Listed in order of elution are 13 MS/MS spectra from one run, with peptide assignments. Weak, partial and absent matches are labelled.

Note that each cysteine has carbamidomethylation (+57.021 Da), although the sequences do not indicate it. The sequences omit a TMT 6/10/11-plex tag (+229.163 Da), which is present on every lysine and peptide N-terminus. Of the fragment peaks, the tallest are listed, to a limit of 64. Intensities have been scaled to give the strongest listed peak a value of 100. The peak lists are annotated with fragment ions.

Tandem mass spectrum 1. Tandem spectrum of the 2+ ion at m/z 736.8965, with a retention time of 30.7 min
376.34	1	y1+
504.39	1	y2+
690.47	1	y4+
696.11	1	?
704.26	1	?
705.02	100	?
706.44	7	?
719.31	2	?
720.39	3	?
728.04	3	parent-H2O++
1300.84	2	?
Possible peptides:
- M(+15.99)SSMTSVQK (uncertain)
- MSSM(+15.99)TSVQK (outside chance)
The site of the modification is ambiguous.
Organism: Homo sapiens

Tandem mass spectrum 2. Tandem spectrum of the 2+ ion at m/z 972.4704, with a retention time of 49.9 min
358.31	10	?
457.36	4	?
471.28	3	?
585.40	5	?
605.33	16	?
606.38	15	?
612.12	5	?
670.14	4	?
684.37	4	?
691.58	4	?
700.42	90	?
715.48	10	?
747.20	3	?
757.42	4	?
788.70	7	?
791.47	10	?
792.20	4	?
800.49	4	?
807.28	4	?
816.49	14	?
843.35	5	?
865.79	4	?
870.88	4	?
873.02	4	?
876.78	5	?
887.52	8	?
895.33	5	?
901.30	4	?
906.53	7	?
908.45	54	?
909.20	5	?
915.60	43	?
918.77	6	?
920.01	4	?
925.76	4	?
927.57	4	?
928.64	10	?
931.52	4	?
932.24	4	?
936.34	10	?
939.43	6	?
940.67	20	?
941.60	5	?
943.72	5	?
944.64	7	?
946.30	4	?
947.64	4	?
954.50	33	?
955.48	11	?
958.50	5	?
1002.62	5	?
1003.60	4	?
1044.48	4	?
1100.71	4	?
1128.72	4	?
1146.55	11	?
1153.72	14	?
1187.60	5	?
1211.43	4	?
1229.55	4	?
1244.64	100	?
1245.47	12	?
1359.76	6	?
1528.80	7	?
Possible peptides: unassigned

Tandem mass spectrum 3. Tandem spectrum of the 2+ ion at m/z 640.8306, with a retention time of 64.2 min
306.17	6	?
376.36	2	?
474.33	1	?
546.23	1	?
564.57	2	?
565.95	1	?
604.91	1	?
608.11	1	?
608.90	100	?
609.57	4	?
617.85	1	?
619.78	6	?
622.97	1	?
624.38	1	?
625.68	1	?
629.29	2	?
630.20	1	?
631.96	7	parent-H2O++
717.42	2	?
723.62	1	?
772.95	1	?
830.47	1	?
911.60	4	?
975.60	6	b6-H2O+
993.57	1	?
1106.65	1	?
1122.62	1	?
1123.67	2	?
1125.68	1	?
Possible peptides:
- DEMLQM(+15.99)IR (favoured)
- DEM(+15.99)LQMIR (outside chance)
The site of the modification is ambiguous.

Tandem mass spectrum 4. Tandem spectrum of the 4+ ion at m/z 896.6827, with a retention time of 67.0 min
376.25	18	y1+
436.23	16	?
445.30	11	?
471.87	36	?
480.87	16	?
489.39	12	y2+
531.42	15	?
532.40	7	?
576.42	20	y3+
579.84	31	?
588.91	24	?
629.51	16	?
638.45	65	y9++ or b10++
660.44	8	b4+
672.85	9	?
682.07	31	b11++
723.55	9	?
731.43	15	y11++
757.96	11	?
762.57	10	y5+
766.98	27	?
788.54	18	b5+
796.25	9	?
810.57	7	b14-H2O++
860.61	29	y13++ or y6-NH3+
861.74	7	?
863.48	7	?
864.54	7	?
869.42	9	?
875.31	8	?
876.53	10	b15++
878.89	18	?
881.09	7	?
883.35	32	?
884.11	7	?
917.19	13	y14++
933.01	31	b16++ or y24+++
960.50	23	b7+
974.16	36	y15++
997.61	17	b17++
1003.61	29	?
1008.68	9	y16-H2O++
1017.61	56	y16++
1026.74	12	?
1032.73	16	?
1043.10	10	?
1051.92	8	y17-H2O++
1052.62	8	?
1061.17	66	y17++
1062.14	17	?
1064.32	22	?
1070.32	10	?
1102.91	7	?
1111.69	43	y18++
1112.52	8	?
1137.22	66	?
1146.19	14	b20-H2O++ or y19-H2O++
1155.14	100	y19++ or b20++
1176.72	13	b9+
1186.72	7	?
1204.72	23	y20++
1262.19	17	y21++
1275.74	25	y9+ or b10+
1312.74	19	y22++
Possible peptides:
- STNQQTATDVSTSSNIEESVNHM(+15.99)DGESLK (secure)
Backbone bonds with an ion: 16 of 28
Organism: Homo sapiens

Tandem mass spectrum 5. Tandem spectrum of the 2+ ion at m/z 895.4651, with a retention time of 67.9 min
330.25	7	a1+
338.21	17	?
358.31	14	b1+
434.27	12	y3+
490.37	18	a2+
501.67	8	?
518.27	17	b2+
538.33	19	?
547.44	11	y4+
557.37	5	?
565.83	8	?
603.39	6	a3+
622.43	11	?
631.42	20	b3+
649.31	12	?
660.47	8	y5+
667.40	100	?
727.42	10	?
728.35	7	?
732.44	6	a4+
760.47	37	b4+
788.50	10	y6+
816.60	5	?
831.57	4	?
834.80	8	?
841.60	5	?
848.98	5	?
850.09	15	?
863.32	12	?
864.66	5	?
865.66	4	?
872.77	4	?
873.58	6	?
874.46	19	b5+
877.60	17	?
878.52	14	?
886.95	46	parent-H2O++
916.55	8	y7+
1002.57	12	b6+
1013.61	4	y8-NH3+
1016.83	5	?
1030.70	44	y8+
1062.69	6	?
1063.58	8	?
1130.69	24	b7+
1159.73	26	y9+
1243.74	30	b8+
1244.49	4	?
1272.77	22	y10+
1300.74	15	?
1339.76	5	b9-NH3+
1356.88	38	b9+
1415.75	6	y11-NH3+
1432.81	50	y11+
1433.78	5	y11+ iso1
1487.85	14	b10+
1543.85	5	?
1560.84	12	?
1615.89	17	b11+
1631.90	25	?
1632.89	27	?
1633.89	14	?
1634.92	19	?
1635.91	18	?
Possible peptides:
- QCLENQQLIMQR (secure)
Backbone bonds with an ion: 11 of 11
Organism: Homo sapiens

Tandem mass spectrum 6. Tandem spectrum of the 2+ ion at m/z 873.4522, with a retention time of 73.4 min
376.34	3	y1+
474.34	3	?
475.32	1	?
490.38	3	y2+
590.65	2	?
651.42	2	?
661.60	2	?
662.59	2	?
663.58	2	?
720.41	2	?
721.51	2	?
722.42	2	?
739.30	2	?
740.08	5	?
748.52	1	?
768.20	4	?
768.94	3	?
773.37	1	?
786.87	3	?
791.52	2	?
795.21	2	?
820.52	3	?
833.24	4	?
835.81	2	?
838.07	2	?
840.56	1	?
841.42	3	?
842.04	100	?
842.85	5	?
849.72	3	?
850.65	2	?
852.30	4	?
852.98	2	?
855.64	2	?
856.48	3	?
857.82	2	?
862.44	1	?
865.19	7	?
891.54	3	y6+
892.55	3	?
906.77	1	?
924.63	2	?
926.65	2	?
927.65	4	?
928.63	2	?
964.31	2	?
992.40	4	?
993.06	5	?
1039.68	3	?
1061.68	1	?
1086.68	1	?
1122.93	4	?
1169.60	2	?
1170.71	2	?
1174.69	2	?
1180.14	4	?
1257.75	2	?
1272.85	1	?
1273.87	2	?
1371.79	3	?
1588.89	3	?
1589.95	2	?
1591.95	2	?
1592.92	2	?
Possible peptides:
- SM(+15.99)IMFGSQENK (favoured)
- SMIM(+15.99)FGSQENK (outside chance)
The site of the modification is ambiguous.
Organism: Homo sapiens

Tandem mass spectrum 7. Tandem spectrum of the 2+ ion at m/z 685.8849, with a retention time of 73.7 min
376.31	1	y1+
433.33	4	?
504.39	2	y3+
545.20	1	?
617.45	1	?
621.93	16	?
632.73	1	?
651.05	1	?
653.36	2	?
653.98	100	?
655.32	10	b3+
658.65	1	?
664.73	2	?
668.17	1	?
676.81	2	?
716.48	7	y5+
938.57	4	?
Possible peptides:
- M(+15.99)MM(+15.99)VLGAK (uncertain)
- M(+15.99)M(+15.99)MVLGAK (outside chance)
- MM(+15.99)M(+15.99)VLGAK (outside chance)
The site of the modification is ambiguous.
Organism: Homo sapiens

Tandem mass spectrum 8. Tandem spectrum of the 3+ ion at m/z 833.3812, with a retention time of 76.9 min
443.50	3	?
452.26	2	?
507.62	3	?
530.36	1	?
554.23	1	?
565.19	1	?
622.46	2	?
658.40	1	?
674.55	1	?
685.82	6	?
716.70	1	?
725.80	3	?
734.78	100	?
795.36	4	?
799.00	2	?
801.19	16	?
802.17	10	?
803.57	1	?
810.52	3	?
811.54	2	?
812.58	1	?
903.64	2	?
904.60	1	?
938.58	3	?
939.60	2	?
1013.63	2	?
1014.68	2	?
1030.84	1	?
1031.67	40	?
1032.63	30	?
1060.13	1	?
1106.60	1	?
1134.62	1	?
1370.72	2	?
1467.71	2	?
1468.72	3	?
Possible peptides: none found

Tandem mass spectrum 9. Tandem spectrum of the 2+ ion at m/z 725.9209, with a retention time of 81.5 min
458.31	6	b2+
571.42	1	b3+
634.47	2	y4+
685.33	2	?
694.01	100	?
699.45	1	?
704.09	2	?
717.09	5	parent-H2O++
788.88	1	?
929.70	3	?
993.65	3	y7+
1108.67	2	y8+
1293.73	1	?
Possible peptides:
- IDLM(+15.99)VNSGK (probable)
Backbone bonds with an ion: 4 of 8
Organism: Homo sapiens

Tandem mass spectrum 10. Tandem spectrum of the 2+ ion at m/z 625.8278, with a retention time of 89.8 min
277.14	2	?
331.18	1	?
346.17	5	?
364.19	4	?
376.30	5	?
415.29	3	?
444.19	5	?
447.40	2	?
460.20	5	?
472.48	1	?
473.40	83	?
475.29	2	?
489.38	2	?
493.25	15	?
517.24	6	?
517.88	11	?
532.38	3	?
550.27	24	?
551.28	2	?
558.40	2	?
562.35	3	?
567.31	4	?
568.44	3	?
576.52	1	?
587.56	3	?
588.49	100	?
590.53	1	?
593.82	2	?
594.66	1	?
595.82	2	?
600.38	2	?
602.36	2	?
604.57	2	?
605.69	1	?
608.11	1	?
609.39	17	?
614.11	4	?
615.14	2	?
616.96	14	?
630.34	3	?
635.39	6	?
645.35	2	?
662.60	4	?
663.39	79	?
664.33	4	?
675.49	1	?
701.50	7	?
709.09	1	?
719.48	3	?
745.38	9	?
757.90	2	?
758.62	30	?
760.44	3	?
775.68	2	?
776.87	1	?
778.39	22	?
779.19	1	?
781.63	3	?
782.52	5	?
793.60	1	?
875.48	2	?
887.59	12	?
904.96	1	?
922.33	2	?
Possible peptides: no peptide assigned

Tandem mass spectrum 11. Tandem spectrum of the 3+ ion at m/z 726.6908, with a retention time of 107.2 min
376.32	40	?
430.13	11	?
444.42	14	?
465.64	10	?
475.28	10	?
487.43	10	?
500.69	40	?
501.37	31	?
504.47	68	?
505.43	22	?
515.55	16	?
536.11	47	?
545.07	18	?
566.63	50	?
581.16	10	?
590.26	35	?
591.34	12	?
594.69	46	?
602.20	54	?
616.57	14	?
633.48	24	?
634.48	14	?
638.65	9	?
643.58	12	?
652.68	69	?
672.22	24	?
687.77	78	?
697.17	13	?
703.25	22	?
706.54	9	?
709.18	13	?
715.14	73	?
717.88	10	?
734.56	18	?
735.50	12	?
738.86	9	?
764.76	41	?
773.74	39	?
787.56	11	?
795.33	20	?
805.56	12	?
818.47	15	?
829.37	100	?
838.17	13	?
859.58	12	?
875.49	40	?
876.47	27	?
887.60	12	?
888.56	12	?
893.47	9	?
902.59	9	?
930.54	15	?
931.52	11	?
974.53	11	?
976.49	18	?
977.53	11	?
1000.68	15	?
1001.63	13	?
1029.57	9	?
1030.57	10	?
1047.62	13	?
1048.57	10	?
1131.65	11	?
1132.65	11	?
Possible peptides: no confident match

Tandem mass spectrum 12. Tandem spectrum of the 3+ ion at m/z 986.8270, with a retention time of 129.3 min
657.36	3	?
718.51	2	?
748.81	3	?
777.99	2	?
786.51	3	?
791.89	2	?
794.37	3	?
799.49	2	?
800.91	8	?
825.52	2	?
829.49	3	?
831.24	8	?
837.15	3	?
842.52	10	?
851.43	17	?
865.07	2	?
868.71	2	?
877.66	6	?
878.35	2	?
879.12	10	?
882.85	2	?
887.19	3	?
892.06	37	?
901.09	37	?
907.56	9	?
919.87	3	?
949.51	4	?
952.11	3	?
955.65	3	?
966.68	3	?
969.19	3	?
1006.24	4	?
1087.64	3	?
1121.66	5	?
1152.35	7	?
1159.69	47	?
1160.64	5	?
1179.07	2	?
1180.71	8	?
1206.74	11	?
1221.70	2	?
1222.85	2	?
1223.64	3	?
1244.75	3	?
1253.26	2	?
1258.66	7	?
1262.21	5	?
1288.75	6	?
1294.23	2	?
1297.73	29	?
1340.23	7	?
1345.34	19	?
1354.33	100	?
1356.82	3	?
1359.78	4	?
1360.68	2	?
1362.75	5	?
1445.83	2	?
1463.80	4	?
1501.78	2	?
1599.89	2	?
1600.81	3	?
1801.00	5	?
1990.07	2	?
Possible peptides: unknown

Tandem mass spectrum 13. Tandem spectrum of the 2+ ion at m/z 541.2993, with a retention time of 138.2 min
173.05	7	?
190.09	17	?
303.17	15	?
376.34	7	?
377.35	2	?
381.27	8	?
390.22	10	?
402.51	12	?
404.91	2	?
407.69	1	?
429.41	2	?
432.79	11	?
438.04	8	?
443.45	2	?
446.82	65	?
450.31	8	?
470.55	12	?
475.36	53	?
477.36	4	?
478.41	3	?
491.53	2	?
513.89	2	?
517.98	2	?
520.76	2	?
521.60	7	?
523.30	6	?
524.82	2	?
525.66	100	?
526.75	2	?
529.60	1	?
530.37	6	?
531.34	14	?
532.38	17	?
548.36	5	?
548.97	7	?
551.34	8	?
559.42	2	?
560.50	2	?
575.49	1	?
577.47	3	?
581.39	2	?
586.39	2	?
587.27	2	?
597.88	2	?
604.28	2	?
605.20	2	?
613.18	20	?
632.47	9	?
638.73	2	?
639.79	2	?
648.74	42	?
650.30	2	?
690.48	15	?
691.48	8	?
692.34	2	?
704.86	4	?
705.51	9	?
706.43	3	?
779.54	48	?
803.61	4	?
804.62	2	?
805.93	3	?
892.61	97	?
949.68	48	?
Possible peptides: unknown

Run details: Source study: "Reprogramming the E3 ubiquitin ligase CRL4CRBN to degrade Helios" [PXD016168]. The sample was obtained from Homo sapiens. Experimental condition: run type: fraction series; strain: Jurkat; material: cells; health: T-cell acute lymphoblastic leukemia cell line; time: 4 hours; tmt channels: vehicle (DMSO) x3, ALV1 1 µM, ALV2 1 µM; fraction: 18. The proteins had been digested by trypsin. Mass spectrometer: Orbitrap Fusion Lumos. Fragmentation method: CID. Fragments were measured at unit resolution, so match them within 0.5 m/z.